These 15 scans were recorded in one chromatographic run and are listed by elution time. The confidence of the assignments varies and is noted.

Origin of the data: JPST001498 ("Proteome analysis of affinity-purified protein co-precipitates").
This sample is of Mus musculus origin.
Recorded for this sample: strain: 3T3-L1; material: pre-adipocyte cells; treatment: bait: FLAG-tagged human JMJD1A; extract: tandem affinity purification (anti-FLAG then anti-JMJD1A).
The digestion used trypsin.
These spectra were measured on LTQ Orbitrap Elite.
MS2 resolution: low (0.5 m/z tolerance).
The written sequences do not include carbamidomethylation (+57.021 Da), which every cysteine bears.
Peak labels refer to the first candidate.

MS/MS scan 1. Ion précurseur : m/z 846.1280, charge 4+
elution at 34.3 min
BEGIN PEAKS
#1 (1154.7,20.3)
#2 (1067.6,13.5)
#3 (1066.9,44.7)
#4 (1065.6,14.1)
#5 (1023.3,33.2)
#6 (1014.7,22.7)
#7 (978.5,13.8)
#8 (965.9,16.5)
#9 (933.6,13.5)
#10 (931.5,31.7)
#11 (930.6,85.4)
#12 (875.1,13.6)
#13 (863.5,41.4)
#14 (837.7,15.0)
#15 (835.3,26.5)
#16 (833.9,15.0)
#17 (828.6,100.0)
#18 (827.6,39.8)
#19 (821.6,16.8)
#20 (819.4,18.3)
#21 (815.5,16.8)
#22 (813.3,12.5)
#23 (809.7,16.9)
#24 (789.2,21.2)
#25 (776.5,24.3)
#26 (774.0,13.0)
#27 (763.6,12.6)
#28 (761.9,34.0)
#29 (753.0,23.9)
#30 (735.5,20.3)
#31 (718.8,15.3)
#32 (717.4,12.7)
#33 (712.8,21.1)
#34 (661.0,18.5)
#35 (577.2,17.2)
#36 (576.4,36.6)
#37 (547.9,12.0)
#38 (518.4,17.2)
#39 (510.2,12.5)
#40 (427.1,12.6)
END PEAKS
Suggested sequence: no peptide assigned

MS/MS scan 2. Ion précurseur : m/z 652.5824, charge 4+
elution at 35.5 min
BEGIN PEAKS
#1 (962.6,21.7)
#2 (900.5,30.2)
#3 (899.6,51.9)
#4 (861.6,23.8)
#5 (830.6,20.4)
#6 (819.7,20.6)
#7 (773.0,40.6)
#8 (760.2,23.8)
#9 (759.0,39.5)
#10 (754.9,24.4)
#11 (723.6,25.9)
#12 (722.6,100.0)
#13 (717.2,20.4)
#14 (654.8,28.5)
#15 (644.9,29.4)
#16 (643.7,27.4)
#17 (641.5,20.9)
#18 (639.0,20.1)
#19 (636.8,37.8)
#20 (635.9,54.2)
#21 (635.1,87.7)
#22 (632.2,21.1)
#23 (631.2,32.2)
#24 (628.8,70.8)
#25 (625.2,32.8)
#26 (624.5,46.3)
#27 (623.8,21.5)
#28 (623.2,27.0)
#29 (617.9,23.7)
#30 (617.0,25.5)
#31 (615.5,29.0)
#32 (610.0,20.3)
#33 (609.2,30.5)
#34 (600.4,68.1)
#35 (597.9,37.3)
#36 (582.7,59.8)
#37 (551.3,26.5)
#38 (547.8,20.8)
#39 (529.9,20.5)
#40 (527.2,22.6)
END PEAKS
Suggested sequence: no reliable match

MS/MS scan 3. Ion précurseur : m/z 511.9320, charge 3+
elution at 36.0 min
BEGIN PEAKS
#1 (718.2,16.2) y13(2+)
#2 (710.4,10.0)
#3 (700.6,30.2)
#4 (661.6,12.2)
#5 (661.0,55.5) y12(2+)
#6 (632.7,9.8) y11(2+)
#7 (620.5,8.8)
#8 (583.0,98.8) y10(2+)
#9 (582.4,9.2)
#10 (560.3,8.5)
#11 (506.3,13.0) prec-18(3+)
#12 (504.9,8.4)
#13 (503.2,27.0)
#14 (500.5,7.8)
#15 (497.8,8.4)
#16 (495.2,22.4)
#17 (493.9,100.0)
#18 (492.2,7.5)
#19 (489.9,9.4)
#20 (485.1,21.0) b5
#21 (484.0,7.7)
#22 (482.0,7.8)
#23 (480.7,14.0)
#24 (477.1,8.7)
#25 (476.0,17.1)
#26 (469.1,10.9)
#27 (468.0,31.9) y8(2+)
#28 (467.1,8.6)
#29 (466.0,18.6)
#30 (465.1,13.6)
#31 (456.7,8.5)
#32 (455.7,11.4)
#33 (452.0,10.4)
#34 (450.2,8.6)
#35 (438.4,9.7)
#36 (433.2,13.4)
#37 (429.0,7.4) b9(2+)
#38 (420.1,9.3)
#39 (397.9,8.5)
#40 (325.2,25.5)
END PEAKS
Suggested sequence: VNGVDDAANFRTVR
Probability correct: 90%
Mods: none | Elemental formula: C64H104N22O22 | Explained intensity: 34% | Bond coverage: 7 of 13 | Protein match: Unconventional myosin-Ib (Myo1b, P46735) | Protein positions: 242-255 | Species: Mus musculus

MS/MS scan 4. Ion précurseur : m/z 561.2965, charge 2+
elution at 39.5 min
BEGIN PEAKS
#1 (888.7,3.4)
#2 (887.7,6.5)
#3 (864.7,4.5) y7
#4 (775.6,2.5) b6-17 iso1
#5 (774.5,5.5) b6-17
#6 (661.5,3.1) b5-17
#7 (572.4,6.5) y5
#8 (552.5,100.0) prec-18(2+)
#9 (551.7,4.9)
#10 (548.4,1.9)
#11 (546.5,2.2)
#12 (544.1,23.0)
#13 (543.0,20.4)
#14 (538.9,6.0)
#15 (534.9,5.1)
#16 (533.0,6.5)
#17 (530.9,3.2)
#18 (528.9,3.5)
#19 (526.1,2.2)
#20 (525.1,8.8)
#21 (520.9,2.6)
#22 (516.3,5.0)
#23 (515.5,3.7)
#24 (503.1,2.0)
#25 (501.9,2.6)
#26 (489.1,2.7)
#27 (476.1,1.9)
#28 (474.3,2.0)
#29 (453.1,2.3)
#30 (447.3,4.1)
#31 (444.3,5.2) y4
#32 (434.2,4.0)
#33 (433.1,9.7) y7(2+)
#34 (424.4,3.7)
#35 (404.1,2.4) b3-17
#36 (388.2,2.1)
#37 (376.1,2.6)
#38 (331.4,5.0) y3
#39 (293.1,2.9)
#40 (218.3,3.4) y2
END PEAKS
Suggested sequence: QEYEQLIAK
Probability correct: 85%
Mods: none | Elemental formula: C50H80N12O17 | Explained intensity: 51% | Bond coverage: 5 of 8 | Protein match: Keratin, type I cytoskeletal 9 (KRT9, P35527) | Protein positions: 328-336 | Species: Homo sapiens

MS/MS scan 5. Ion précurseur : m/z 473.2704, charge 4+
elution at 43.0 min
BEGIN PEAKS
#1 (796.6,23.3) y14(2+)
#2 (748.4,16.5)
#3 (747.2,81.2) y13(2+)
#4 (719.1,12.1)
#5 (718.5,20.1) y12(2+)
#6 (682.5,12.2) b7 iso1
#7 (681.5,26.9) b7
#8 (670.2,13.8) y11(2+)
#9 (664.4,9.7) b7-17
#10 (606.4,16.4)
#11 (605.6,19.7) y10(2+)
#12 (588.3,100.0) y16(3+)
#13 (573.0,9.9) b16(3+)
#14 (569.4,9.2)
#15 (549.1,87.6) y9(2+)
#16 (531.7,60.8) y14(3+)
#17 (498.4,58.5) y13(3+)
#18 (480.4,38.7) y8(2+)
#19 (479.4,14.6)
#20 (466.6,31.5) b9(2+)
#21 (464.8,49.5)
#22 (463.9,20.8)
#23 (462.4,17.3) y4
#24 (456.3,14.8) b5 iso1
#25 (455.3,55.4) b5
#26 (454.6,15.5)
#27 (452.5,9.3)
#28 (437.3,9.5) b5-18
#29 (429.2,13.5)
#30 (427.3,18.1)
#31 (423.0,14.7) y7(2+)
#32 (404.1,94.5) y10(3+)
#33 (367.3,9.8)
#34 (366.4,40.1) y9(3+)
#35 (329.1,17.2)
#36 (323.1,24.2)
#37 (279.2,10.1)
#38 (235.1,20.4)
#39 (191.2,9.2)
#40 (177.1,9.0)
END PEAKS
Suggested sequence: KGLVGPELHDRLLSAER
Probability correct: 99%
Mods: none | Elemental formula: C82H140N26O25 | Explained intensity: 74% | Bond coverage: 11 of 16 | Protein match: Plectin (Plec, Q9QXS1) | Protein positions: 3894-3910 | Species: Mus musculus

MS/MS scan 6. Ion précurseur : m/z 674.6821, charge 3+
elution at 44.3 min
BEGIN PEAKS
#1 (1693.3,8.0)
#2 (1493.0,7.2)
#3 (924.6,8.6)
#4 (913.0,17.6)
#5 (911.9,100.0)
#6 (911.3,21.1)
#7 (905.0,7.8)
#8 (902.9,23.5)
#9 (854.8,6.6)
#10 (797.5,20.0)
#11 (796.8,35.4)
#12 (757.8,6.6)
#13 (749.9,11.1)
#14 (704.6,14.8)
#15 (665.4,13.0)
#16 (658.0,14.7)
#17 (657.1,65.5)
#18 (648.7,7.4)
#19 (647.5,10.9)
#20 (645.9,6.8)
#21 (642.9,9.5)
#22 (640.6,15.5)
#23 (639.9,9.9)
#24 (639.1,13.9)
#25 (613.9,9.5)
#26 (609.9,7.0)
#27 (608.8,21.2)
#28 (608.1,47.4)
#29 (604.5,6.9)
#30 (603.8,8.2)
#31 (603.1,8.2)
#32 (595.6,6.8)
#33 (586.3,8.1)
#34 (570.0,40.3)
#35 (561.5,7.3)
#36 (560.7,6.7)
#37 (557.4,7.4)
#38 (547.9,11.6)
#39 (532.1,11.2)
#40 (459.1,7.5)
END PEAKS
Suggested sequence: not identified

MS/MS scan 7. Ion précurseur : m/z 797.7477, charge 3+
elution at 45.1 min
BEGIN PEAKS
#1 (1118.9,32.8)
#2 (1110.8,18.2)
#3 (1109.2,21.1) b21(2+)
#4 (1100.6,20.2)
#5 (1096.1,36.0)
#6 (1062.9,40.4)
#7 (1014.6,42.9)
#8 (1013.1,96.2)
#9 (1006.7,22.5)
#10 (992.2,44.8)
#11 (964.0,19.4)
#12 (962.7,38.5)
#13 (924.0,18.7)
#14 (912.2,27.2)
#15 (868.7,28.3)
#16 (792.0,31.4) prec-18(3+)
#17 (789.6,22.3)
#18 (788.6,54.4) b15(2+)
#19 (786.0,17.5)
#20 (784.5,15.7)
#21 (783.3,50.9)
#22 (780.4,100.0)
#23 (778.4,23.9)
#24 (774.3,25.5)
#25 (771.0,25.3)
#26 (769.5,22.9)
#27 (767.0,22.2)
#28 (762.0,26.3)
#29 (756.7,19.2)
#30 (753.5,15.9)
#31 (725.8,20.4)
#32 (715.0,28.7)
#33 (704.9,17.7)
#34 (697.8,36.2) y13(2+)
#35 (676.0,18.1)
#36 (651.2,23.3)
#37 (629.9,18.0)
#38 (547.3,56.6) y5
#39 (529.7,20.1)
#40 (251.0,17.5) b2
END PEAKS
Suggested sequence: SYVTTSTRTYSLGSALRPSTSR
Probability correct: 35%

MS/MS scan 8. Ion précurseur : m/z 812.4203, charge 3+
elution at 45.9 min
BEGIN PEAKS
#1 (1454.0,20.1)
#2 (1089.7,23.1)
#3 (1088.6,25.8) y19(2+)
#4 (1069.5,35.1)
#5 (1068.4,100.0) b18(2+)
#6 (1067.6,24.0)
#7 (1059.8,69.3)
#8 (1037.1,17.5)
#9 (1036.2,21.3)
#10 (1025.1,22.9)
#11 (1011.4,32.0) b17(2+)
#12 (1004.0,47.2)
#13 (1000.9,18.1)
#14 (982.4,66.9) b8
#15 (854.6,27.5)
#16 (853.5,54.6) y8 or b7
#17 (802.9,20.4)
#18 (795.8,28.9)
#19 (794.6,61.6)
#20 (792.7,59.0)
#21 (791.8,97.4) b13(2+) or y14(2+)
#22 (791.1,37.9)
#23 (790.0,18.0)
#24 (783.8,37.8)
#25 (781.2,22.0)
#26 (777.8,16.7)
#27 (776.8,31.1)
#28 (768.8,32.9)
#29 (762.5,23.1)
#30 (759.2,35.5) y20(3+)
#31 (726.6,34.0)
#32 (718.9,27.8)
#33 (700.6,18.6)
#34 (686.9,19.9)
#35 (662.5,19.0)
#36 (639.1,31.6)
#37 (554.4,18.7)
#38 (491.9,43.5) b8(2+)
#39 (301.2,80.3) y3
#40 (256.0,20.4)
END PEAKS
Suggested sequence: CVKSQIHEPENLM[Oxidation]PTQIIPGK
Probability correct: 90%
Mods: oxidation on M13 | Elemental formula: C105H175N29O33S2 | Explained intensity: 37% | Bond coverage: 5 of 20 | Protein match: Lysine-specific demethylase 3A (Kdm3a, Q6PCM1) | Protein positions: 709-729 | Species: Mus musculus

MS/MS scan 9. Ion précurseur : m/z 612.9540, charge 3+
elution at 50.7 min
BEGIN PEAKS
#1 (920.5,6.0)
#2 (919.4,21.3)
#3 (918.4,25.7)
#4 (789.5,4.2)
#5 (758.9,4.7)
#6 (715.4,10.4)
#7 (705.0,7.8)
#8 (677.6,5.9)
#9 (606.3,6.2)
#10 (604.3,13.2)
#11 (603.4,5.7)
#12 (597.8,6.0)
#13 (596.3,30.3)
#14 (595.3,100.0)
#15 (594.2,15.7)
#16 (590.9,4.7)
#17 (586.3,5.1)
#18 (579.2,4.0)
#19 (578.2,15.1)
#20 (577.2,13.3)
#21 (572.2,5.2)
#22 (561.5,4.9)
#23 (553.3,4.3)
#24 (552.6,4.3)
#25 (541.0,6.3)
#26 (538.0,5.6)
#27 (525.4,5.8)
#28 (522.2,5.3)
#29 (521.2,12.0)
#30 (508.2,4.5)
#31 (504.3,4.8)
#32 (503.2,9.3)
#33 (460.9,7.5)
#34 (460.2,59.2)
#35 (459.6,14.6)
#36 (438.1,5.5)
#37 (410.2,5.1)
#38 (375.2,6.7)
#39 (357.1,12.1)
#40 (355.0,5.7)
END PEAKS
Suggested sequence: no confident match

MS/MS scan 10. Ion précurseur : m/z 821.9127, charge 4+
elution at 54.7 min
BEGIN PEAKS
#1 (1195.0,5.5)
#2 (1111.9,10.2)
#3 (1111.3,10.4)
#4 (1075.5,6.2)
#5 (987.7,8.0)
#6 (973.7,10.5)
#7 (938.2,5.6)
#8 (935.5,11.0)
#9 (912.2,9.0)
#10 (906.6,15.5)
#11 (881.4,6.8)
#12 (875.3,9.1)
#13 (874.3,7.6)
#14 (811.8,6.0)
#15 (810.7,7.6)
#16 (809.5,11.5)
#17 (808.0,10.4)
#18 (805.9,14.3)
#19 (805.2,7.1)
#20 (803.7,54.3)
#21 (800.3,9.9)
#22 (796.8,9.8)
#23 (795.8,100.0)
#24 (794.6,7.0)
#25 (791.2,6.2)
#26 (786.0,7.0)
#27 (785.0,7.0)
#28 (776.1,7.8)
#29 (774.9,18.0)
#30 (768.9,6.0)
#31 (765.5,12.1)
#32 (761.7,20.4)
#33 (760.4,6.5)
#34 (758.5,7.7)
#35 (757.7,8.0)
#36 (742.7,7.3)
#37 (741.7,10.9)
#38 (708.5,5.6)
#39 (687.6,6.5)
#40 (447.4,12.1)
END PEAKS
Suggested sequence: no peptide assigned

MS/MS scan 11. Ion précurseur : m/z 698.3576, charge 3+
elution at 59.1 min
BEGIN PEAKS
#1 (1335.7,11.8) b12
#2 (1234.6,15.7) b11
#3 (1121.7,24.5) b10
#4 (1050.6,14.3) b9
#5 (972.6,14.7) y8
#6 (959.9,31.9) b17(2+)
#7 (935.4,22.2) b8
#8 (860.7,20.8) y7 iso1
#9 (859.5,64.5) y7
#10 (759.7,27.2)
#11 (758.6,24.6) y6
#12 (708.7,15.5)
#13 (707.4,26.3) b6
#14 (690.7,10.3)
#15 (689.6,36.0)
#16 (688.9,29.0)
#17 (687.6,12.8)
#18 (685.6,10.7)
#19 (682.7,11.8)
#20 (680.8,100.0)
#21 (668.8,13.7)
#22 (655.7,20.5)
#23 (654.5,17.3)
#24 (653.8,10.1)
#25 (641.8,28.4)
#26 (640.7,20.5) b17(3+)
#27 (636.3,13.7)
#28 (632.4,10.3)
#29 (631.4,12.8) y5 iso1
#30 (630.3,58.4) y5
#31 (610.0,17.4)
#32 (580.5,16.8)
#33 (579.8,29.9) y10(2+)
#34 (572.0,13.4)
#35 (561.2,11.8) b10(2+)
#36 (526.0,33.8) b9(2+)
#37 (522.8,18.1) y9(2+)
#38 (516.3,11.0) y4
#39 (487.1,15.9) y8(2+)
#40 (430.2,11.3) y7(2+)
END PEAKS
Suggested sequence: SGRQYDIDDAITKNLIDR
Probability correct: 99%
Mods: none | Elemental formula: C88H145N27O32 | Explained intensity: 54% | Bond coverage: 9 of 17 | Protein match: Plectin (Plec, Q9QXS1) | Protein positions: 4343-4360 | Species: Mus musculus

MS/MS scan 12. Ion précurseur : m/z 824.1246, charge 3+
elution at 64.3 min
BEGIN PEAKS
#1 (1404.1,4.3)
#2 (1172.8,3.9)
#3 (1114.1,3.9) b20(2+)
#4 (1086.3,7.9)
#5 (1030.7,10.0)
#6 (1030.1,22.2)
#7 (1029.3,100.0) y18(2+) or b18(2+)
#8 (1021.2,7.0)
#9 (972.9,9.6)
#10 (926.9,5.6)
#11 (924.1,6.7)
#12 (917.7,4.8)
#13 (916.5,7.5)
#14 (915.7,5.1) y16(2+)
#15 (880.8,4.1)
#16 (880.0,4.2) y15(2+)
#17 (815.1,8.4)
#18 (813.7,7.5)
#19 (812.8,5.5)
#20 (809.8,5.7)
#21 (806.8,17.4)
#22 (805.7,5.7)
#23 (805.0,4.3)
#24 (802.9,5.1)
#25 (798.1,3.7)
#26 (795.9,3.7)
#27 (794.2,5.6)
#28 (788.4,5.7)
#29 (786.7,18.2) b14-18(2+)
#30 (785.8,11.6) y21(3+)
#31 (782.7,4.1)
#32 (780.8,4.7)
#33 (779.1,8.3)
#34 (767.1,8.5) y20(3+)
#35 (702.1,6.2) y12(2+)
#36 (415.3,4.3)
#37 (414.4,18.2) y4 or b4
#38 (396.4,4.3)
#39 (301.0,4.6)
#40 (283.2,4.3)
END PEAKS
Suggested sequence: DGKLNLASRLPNYFVRPDLGPK
Probability correct: 90%
Mods: none | Elemental formula: C112H180N32O31 | Explained intensity: 46% | Bond coverage: 6 of 21 | Protein match: Lysine-specific demethylase 3A (Kdm3a, Q6PCM1) | Protein positions: 1080-1101 | Species: Mus musculus

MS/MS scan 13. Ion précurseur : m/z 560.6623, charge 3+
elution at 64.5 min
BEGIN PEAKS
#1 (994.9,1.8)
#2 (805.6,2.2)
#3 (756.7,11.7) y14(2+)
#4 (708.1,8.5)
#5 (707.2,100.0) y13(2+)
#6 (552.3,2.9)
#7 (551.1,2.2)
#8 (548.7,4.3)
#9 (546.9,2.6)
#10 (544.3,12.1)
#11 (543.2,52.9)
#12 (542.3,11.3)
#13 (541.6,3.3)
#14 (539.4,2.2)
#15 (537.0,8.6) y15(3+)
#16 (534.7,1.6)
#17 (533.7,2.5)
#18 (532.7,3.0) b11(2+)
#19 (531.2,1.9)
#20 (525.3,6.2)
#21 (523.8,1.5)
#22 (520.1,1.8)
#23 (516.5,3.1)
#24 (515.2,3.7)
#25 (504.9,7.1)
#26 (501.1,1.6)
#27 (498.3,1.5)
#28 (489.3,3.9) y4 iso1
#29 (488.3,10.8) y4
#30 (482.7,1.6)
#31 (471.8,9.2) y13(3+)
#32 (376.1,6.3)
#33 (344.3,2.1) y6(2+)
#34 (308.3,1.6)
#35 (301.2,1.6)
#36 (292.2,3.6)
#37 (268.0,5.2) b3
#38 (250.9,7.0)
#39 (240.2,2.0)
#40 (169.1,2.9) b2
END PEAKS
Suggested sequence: APVPASELLDAKILSR
Probability correct: 90%
Mods: none | Elemental formula: C75H130N20O23 | Explained intensity: 49% | Bond coverage: 6 of 15 | Protein match: Plectin (Plec, Q9QXS1) | Protein positions: 3454-3469 | Species: Mus musculus

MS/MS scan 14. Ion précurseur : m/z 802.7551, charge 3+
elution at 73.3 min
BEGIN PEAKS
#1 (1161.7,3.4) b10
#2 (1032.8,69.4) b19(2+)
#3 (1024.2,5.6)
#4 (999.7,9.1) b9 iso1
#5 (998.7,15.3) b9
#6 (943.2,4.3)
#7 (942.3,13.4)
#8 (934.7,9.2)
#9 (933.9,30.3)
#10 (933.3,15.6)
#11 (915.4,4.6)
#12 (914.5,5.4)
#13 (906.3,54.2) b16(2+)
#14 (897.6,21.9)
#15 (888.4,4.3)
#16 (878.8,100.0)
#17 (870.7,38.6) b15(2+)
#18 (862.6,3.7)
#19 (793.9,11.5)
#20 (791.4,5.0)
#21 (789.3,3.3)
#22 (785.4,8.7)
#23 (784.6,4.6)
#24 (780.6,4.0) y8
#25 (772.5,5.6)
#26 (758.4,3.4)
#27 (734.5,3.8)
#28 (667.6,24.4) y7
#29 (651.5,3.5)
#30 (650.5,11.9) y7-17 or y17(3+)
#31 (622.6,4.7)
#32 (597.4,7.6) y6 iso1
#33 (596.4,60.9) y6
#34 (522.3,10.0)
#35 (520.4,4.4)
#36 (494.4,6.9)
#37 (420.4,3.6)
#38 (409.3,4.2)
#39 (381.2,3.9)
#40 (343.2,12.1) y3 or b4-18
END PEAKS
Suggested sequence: SDASPKLWIYYTSNLAPGVPAR
Probability correct: 90%
Mods: none | Elemental formula: C111H168N28O32 | Explained intensity: 50% | Bond coverage: 6 of 21 | Protein match: Immunoglobulin kappa variable 4-50 (Igkv4-50, A0A0B4J1J0) | Protein positions: 61-82 | Species: Mus musculus

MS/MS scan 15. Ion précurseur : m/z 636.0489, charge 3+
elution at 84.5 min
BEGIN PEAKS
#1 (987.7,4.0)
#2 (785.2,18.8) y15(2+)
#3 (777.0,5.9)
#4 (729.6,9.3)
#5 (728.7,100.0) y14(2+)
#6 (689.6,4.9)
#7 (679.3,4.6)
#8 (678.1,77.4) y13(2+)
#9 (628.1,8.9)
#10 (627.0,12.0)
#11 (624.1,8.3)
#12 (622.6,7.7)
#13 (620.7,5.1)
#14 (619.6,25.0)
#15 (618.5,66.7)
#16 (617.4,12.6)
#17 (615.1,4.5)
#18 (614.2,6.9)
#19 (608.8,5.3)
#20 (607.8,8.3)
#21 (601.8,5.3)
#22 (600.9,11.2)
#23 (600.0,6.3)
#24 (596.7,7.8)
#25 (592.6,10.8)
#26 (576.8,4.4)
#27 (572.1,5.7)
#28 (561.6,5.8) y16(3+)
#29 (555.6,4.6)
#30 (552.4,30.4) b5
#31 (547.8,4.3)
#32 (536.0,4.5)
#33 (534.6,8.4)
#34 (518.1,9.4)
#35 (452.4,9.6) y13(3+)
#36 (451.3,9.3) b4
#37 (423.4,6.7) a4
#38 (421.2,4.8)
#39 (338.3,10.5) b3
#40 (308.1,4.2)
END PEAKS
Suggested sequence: [Gln->pyro-Glu]-QLLLTPSAVVIVEDAKVK
Probability correct: 60%